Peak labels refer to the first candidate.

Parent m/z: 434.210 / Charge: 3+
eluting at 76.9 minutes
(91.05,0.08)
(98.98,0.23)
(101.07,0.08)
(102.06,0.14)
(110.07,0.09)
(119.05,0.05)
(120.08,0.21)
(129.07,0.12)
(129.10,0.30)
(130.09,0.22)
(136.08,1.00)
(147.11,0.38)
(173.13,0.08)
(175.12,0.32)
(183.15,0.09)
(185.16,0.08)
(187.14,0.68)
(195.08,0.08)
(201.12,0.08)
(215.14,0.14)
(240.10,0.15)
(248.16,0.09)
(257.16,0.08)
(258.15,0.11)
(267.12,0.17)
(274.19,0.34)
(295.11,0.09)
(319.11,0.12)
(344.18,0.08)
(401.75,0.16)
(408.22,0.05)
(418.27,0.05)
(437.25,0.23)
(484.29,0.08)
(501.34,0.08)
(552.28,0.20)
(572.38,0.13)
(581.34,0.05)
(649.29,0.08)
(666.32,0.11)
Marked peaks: 175.12 = y1+ +R | 274.19 = y2+ +V | 437.25 = y3+ +Y | 552.28 = y4+ +D | 666.32 = y5+ +N | 215.14 = b2+ +TI | 344.18 = b3+ +E | 257.16 = y2-NH3+ | 649.29 = y5-NH3+ | 187.14 = a2+ | 101.07 = imm. Q | 102.06 = imm. E | 136.08 = imm. Y
Possible sequences:
- TIEQYNDYVR | 99%
Modifications: none | Elemental formula: C57H85N15O20 | Calculated monoisotopic mass: 1299.6095 Da | Share of listed intensity explained: 51% | Protein: CAG pathogenicity island protein 13 (cagS, P97227) | Protein's organism: Helicobacter pylori | Neutral mass: 1299.608 Da

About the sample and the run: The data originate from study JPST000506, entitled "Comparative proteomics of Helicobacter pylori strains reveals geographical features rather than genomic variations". The sample: organism: Helicobacter pylori. Digested with trypsin.